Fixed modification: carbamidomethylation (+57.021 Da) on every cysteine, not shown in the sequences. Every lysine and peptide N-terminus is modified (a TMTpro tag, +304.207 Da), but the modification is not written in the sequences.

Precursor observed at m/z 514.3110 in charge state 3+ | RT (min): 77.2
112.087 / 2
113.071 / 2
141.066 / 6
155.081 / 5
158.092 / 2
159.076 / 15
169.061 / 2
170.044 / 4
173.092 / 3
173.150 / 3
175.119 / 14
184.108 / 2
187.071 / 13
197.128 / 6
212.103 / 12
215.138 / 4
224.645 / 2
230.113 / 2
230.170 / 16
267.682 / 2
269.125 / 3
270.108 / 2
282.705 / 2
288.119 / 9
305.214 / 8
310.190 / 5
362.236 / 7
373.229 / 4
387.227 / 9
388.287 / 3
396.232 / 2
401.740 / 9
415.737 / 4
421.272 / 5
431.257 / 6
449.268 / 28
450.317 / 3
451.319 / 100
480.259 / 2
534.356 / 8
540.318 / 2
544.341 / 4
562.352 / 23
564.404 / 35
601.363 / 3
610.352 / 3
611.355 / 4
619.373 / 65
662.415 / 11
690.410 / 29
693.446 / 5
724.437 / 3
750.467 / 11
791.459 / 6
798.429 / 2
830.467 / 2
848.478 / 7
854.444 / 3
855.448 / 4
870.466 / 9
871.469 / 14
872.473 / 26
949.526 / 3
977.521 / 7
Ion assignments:
451.319  y1+
564.404  y2+
282.705  y2++
693.446  y3+
750.467  y4+
362.236  b1+
449.268  b2+
562.352  b3+
619.373  b4+
690.410  b5+
791.459  b6+
848.478  b7+
977.521  b8+
431.257  b2-H2O+
544.341  b3-H2O+
601.363  b4-H2O+
830.467  b7-H2O+
421.272  a2+
534.356  a3+
662.415  a5+
949.526  a8+
141.066  internal-TG-H2O
155.081  internal-AT-H2O
159.076  internal-TG
169.061  internal-GE-H2O
173.092  internal-AT
187.071  internal-GE
212.103  internal-GAT-H2O
230.113  internal-GAT
270.108  internal-TGE-H2O
288.119  internal-TGE
305.214  tag ion
Rank 1: GSLGATGEIK
Probability: 0.99
Mods: only the fixed ones
Chemical formula: C55[13C]14H119N13[15N]4O21
Calculated mass: 1539.9118 Da
Precursor error: -0.4 ppm
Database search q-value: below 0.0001
Protein's organism: Homo sapiens
Observed mass: 1539.911 Da

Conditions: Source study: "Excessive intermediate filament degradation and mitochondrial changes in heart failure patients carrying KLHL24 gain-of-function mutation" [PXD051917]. This sample is of Homo sapiens origin. The digestion used trypsin. The instrument in this experiment was Orbitrap Exploris 480; ions were fragmented by HCD.